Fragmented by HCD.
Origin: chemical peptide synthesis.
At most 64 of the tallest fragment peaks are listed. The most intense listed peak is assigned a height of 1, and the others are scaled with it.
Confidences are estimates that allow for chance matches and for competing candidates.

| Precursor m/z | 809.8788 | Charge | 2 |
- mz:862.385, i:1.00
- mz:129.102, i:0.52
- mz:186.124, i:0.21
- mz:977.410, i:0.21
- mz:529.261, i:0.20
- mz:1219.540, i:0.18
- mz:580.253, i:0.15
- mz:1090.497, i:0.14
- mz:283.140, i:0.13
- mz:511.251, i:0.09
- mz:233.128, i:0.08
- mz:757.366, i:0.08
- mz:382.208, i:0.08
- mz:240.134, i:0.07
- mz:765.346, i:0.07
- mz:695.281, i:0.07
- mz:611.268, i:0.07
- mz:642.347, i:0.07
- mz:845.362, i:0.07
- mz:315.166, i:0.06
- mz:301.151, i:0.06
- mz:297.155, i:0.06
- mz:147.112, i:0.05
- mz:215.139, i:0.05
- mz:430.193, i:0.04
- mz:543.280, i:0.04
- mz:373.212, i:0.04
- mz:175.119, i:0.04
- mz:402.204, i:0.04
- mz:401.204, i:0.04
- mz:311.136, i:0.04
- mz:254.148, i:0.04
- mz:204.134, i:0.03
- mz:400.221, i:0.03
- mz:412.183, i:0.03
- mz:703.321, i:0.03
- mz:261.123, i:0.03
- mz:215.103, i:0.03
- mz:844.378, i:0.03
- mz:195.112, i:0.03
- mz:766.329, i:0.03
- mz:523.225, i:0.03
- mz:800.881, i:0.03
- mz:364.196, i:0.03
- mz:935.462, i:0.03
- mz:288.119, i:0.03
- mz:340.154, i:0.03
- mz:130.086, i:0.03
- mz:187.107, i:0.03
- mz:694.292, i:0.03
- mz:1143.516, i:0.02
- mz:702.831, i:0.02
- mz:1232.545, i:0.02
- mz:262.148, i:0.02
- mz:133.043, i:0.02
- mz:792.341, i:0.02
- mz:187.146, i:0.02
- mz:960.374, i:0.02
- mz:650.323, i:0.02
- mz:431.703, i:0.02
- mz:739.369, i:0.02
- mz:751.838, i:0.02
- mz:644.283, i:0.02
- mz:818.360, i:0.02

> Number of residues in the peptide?
15 residues long.

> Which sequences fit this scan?
VDGKEIDPANGC(+57.02)TSR (confidence 99%)

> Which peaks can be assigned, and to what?
y1	175.12
y2	262.15
y4	523.23
y5	580.25
y6	694.29
y8	862.39
y9	977.41
y10	1090.50
y11	1219.54
y13^2+	702.83
b2	215.10
b4	400.22
b5	529.26
b6	642.35
b7	757.37
y8-18	844.38
y8-17	845.36
y9-17	960.37
y14-17^2+	751.84
b4-18	382.21
b5-18	511.25
b7-18	739.37
a2	187.11
precursor-18^2+	800.88
GK internal	186.12
PAN internal	283.14
GKE-18 internal	297.16
DGK internal	301.15
GKE internal	315.17
DGKE internal	430.19
immonium C(cam)	133.04

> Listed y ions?
y1, y2, y4, y5, y6, y8, y9, y10, y11 and y13.